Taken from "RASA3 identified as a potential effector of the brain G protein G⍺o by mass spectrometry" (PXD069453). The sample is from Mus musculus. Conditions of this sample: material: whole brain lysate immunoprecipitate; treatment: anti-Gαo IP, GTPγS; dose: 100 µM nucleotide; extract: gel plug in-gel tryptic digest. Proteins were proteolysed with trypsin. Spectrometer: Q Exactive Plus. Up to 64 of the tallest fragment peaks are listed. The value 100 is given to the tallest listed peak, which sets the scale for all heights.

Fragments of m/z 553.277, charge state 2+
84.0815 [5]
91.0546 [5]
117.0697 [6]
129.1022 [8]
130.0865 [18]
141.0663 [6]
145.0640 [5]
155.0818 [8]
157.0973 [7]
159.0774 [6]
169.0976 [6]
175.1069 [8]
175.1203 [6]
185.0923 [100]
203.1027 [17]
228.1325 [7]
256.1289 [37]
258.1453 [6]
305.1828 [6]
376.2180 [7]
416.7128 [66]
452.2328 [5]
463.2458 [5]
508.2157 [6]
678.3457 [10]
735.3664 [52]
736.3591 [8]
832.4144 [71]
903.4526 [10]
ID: TTAPGGSASAGTK - 99%
PTMs: none
Calculated monoisotopic mass: 1104.5411 Da
Bonds covered: 7 of 12
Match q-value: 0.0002
Taxon: Mus musculus
Order not fixed by the main ion series: G6-A8, G11-K13
Interpreted peaks:
84.0815 [5] = imm(K-NH3)
91.0546 [5] = n/a
117.0697 [6] = n/a
129.1022 [8] = y1-H2O
130.0865 [18] = y1-NH3
141.0663 [6] = int SA-H2O
145.0640 [5] = n/a
155.0818 [8] = int PG
157.0973 [7] = n/a
159.0774 [6] = int SA
169.0976 [6] = int AP
175.1069 [8] = a2
175.1203 [6] = n/a
185.0923 [100] = b2-H2O
203.1027 [17] = b2
228.1325 [7] = n/a
256.1289 [37] = b3-H2O
258.1453 [6] = n/a
305.1828 [6] = y3
376.2180 [7] = y4
416.7128 [66] = y10^2
452.2328 [5] = y11^2
463.2458 [5] = y5
508.2157 [6] = n/a
678.3457 [10] = y8
735.3664 [52] = y9
736.3591 [8] = n/a
832.4144 [71] = y10
903.4526 [10] = y11